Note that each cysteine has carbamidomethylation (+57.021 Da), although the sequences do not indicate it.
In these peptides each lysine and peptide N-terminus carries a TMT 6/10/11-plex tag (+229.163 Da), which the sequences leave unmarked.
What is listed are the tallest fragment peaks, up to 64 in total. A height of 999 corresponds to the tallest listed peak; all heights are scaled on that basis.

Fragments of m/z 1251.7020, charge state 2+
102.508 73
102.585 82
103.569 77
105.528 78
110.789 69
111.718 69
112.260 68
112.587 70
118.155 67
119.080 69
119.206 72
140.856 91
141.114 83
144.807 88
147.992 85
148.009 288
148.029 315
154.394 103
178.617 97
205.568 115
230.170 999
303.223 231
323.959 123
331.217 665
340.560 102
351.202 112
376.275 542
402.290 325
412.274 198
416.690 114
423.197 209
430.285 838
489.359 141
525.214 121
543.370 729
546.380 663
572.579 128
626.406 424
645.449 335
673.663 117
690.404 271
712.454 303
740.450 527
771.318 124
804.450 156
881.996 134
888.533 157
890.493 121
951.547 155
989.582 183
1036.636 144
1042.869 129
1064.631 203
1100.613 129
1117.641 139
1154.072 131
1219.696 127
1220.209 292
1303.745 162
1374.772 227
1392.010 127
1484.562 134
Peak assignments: whole tag at 230.170; a1 at 303.223; b1 at 331.217; y1 at 376.275; a2 at 402.290; b2-H2O at 412.274; b2 at 430.285; y2 at 489.359; b3 at 543.370; y3 at 546.380; b4-CH4SO at 626.406; y4 at 645.449; b4 at 690.404; b5-CH4SO at 740.450; b5 at 804.450; y6 at 888.533; b7-CH4SO at 951.547; y7 at 989.582; b8-CH4SO at 1064.631; y8-NH3 at 1100.613; y8 at 1117.641; p-CH4SO^2+ at 1219.696; y10 at 1303.745; y11 at 1374.772
Peptide call: TVLM[Oxidation]NPNIASVQTNEVGLK [firm, 99%]
Elemental formula: C103[13C]8H190N26[15N]2O34S | Share of listed intensity explained: 64% | Bonds covered: 14 of 18 | From protein: Carbamoyl-phosphate synthase [ammonia], mitochondrial (Cps1, Q8C196) | Position in protein: 459-477 | Organism: Mus musculus | Observed mass: 2501.389 Da | Residues whose order the peaks leave open: P6-I8, S10-V11, N14-E15

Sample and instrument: In terms of species, the sample is from Mus musculus. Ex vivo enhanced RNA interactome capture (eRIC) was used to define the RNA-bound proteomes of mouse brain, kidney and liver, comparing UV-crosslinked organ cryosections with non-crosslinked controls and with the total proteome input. Sample details: strain: C57BL/6J; genotype: wild type. Proteolysis: trypsin. Run on Orbitrap Fusion Lumos.